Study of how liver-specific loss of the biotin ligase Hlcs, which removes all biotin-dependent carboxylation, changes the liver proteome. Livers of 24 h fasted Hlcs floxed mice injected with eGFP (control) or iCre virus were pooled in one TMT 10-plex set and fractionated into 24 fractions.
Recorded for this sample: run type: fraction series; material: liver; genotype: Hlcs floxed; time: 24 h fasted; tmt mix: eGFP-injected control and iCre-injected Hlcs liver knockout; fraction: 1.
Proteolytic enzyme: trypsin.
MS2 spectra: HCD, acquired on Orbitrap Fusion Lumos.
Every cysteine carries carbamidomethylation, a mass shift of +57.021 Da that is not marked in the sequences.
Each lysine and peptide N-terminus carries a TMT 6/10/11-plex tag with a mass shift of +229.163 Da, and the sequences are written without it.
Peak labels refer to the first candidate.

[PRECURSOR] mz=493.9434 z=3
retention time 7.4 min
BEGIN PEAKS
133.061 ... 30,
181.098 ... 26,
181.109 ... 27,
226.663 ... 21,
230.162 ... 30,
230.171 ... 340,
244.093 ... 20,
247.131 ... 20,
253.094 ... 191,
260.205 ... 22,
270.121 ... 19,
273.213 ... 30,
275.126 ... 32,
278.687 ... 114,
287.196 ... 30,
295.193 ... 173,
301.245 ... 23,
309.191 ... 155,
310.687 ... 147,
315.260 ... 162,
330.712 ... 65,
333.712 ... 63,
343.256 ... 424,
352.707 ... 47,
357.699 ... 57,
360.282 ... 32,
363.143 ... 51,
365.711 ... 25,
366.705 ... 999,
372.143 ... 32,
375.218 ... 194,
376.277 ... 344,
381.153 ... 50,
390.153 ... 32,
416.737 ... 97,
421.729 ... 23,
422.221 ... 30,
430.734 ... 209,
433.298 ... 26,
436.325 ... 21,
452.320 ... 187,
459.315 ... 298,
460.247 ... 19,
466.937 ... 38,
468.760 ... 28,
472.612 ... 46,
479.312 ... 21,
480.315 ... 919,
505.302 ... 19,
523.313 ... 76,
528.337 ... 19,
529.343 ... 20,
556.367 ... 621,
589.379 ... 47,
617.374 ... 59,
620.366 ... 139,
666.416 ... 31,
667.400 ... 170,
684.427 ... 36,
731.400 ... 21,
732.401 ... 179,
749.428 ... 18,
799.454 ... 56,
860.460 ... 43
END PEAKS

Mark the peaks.
376.277 y1 +K | 523.313 y2 +M[Oxidation] | 620.366 y3 +P | 310.687 y3^2+ | 343.256 b1 +I | 480.315 b2 +H | 617.374 b3 +H | 309.191 b3^2+ | 732.401 b4 +D | 366.705 b4^2+ | 860.460 b5 +Q | 430.734 b5^2+ | 459.315 y2-CH4SO | 505.302 y2-H2O | 556.367 y3-CH4SO | 278.687 y3-CH4SO^2+ | 684.427 y4-CH4SO | 731.400 y4-NH3 | 799.454 y5-CH4SO | 357.699 b4-H2O^2+ | 421.729 b5-H2O^2+ | 422.221 b5-NH3^2+ | 315.260 a1 | 452.320 a2 | 589.379 a3 | 472.612 prec-CH4SO^3+ | 244.093 int. DQ | 247.131 int. HH-CO | 253.094 int. HD | 275.126 int. HH | 381.153 int. HDQ | 390.153 int. HHD | 230.171 cleaved tag

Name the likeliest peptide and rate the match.
IHHDQPM[Oxidation]K
Probability: 99%

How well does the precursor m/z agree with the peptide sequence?
The m/z calculates to 493.9429, so the error is +0.9 ppm.